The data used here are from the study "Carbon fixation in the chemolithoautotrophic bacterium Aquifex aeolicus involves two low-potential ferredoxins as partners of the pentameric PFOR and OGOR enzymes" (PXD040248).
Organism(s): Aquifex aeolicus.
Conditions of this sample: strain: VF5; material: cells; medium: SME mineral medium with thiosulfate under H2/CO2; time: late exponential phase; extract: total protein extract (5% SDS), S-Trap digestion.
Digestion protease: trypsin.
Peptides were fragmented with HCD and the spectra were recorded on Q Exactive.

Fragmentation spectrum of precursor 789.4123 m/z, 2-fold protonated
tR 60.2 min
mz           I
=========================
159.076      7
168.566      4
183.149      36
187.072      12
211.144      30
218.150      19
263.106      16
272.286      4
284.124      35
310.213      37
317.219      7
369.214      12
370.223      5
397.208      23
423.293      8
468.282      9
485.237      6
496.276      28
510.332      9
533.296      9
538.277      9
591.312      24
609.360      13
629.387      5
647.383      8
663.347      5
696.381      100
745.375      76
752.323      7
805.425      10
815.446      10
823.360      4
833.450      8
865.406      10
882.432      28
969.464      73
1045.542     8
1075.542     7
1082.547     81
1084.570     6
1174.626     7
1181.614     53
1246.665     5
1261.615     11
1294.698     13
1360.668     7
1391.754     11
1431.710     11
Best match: GEPIVISHPDSEVAK
Conf.: 99%
Modifications: none
Molecular formula: C69H112N18O24
Monoisotopic mass: 1576.8097 Da
Mass error: +0.2 ppm
Bonds covered: 11 of 14
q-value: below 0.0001
Protein: Iron-sulfur cluster carrier protein (mrp, O66946)
Residues: 332-346
Order not shown by the fragments: G1-E2, P9-D10, S11-E12
Interpreted peaks: a2+ = 159.076, int PI-CO = 183.149, b2+ = 187.072, int PI = 211.144, y2+ = 218.150, b3+ = 284.124, int PIV = 310.213, y3+ = 317.219, a4+ = 369.214, b4+ = 397.208, int PIVI = 423.293, a5+ = 468.282, y9++ = 485.237, b5+ = 496.276, int PIVIS = 510.332, y5+ = 533.296, y11++ = 591.312, b6+ = 609.360, int PIVISH = 647.383, y7+ = 745.375, b8-H2O+ = 815.446, b8+ = 833.450, y8-NH3+ = 865.406, y8+ = 882.432, y9+ = 969.464, b10+ = 1045.542, y10+ = 1082.547, y11+ = 1181.614, b12+ = 1261.615, y12+ = 1294.698, b13+ = 1360.668, y13+ = 1391.754, b14+ = 1431.710